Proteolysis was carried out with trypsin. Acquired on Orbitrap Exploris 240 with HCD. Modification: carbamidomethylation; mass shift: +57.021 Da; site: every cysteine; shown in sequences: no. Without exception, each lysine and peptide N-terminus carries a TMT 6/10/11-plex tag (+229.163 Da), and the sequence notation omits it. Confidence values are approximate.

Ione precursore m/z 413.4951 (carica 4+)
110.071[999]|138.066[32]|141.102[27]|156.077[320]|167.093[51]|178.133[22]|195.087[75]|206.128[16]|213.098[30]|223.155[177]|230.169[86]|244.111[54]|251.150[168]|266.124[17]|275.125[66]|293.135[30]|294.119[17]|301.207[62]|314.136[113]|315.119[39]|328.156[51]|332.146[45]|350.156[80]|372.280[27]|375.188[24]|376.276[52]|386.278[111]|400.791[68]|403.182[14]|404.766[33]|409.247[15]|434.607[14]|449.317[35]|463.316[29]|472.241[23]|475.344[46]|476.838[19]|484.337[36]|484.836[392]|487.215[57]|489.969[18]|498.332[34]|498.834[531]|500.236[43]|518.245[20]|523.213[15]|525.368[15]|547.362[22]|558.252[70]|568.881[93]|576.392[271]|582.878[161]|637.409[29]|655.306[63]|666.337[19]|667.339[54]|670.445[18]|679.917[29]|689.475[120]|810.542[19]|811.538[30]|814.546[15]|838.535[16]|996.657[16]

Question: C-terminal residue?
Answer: Residue: histidine (H).

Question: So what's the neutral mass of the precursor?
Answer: 1649.951 Da, where the mass equals 4 times (m/z − 1.00728).

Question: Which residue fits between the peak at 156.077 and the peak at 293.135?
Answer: The difference is 137.058, which corresponds to histidine (H), residue mass 137.059.

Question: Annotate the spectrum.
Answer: 110.07: H immonium, 138.07: y1-H2O, 156.08: y1, 167.09: int. HG-CO, 195.09: int. HG, 230.17: tag ion, 244.11: y4²⁺, 266.12: int. AHG, 275.13: y2-H2O, 293.14: y2, 301.21: b1, 328.16: y6²⁺, 332.15: y3-H2O, 350.16: y3, 386.28: b3²⁺, 403.18: int. AHGH, 434.61: b9³⁺, 463.32: b5²⁺, 487.22: y4, 498.83: b6²⁺, 500.24: int. PAHGH, 547.36: b7²⁺, 558.25: y5, 582.88: b8²⁺, 655.31: y6, 679.92: b10²⁺, 811.54: b4-NH3, 996.66: b6

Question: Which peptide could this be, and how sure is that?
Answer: ALKGPAPAHGHH
Match confidence: 99%

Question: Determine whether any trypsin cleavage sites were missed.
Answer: n = 1; after K3.

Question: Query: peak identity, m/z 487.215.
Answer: The signal at m/z 487.215 corresponds to y4, namely the last 4 residues (HGHH), charge 1+.